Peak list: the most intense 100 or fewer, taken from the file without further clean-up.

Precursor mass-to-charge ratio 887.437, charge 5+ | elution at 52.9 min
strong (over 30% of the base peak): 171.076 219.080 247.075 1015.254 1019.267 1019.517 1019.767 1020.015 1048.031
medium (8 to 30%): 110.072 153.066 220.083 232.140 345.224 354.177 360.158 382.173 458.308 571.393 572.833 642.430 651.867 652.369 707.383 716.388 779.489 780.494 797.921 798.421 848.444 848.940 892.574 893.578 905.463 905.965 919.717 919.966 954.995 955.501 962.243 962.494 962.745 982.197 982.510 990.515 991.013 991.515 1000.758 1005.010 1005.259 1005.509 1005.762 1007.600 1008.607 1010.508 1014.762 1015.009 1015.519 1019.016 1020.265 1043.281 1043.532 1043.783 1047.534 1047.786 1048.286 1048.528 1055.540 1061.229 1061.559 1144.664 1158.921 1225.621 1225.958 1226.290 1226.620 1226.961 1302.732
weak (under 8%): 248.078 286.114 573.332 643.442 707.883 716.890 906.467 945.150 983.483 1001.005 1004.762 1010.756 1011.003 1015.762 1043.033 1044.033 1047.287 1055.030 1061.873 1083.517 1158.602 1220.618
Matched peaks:
  232.140 y2
  345.224 y3
  458.308 y4
  571.393 y5
  642.430 y6
  779.489 y7
  892.574 y8
  1007.600 y9
  1144.664 y10
  572.833 y10 2+
  1302.732 y12
  651.867 y12 2+
  716.388 y13 2+
  797.921 y14 2+
  848.444 y15 2+
  905.463 y16 2+
  954.995 y17 2+
  990.515 y18 2+
  1055.030 y19 2+
  247.075 b2
  360.158 b3
  707.383 y13-H2O 2+
  219.080 a2
  286.114 internal-GGNG
  110.072 imm H
  220.083 a2 isotope
  248.078 b2 isotope
  573.332 y10 2+ isotope
  652.369 y12 2+ isotope
  707.883 y13-H2O 2+ isotope
  716.890 y13 2+ isotope
  780.494 y7 isotope
  798.421 y14 2+ isotope
  848.940 y15 2+ isotope
  893.578 y8 isotope
  905.965 y16 2+ isotope
  906.467 y16 2+ 2nd isotope
  955.501 y17 2+ isotope
  991.013 y18 2+ isotope
  991.515 y18 2+ 2nd isotope
  1008.607 y9 isotope
  1055.540 y19 2+ isotope
Interpretation: DMLGGNGISDEYHVIRHAMNLEAVNTYEGTHDIHALILGR picked at isotope +1 [moderate, 80%] or DMLGGN(deam)GISDEYHVIRHAMNLEAVNTYEGTHDIHALILGR [very low, 10%]
Observed mass: 4432.149 Da (M+1 peak)

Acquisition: Species of origin: Homo sapiens. Enzyme used for proteolysis: trypsin. Fragmentation was carried out by HCD.